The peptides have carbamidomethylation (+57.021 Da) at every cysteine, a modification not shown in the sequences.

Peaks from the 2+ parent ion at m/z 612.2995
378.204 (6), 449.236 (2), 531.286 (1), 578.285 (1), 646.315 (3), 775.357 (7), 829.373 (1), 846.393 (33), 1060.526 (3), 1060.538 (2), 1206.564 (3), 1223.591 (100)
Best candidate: YK(hib)AEDEVQR - strong
Formula: C52H82N14O20
Calculated monoisotopic mass: 1222.5830 Da
Share of listed intensity explained: 97%
Bond coverage: 5 of 8
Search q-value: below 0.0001
Neutral mass: 1222.584 Da
Residues whose order the peaks leave open: E6-R9
Labelled peaks: {"b2": 378.204, "b3": 449.236, "y4": 531.286, "b4": 578.285, "y5": 646.315, "y6": 775.357, "y7-17": 829.373, "y7": 846.393, "y8": 1060.526, "parent": 1223.591}

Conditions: Derived from Mus musculus. Recorded for this sample: material: kidney. The digestion used trypsin. Instrument of acquisition: timsTOF Pro. Fragment m/z values are singly charged equivalents where a charge could be assigned, and as recorded otherwise.